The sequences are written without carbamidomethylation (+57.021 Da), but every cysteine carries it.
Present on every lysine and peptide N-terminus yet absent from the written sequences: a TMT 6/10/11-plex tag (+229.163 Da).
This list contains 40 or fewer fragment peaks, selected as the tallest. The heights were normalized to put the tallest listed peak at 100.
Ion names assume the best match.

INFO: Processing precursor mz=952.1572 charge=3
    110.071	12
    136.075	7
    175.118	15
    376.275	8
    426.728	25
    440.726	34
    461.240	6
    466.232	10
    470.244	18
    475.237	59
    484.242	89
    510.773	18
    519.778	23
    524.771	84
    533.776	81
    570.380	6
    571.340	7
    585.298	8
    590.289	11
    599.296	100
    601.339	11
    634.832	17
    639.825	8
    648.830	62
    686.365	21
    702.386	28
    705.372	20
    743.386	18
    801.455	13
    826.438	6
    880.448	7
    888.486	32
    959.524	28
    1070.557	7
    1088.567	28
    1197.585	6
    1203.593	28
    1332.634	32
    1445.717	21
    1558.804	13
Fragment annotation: {"110.071": "Imm-H", "175.118": "y1", "440.726": "b6²⁺", "475.237": "b7-H2O²⁺", "484.242": "b7²⁺", "524.771": "b8-H2O²⁺", "533.776": "b8²⁺", "571.340": "b3", "590.289": "b9-H2O²⁺", "599.296": "b9²⁺", "601.339": "y7", "639.825": "b10-H2O²⁺", "648.830": "b10²⁺", "686.365": "b4", "702.386": "y8", "705.372": "b11²⁺", "743.386": "b5", "801.455": "y9", "826.438": "b13²⁺", "880.448": "b6", "888.486": "y10", "959.524": "y11", "1070.557": "y12-H2O", "1088.567": "y12", "1197.585": "b9", "1203.593": "y13", "1332.634": "y14", "1445.717": "y15", "1558.804": "y16"}
Peptide call: VQNN(deam)GHSVMVLLEDEASVTGGGLAAR (prob. 0.98)
Mods: deamidation on N4
Theoretical neutral mass: 2853.4494 Da
Matched intensity: 86%
Backbone bonds with an ion: 18 of 25
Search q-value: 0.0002
Observed mass: 2853.450 Da
Order not fixed by the main ion series: V1-N3, G20-A25

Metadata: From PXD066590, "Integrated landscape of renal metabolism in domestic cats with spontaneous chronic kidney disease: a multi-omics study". The biological source of the sample is Felis catus. Sample conditions: material: kidney cortex. Cleaved with trypsin. Acquisition instrument: Orbitrap Fusion Lumos.